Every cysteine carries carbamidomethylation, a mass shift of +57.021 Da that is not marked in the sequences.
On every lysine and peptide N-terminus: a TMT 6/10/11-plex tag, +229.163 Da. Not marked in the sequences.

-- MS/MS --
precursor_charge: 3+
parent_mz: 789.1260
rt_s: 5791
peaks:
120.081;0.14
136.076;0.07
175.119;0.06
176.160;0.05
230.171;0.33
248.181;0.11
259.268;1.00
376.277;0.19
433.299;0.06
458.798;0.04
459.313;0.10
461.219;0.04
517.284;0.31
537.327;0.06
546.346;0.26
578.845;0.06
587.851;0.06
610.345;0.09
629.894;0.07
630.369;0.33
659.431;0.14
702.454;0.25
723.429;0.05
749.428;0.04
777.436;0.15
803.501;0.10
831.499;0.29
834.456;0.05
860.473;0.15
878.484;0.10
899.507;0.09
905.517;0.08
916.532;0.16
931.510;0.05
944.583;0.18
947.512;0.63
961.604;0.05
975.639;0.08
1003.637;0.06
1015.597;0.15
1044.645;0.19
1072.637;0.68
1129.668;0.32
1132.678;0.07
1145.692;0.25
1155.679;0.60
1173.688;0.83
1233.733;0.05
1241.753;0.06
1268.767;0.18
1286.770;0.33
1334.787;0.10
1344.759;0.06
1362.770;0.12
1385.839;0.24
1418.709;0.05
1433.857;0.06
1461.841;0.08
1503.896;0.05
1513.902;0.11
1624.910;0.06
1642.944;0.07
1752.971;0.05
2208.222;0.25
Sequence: KDELQTIVQELSM[Oxidation]K (prob. 99%)
Elemental formula: C95[13C]12H184N21[15N]3O32S
Theoretical neutral mass: 2364.3543 Da
Share of listed intensity explained: 52%
Bonds covered: 11 of 13
Source protein: Chaperone protein DnaK (dnaK, P17820)
Residues: 558-571
Stretches of unproven order: K1-D2, S12-M13
Ions assigned: [(1173.688, "b6"), (1072.637, "b5"), (1155.679, "b6-H2O"), (1286.770, "b7"), (230.171, "tag ion"), (831.499, "b3"), (546.346, "y3-CH4SO"), (702.454, "b2"), (1145.692, "a6"), (1385.839, "b8"), (1044.645, "a5"), (376.277, "y1"), (944.583, "b4"), (1268.767, "b7-H2O"), (916.532, "y6-CH4SO"), (1015.597, "y7-CH4SO"), (659.431, "y4-CH4SO"), (1513.902, "b9"), (459.313, "y2-CH4SO"), (803.501, "a3"), (610.345, "y3"), (1642.944, "b10"), (834.456, "y5-H2O"), (723.429, "y4")]

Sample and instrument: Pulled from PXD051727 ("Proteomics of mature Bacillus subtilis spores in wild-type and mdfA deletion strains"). The sample was obtained from Bacillus subtilis PY79. Sample details: strain: PY79; material: mature spores; extract: high pH reversed-phase peptide fraction; fraction: 6. Proteins were subjected to digestion with trypsin. Note that the instrument was Orbitrap Fusion.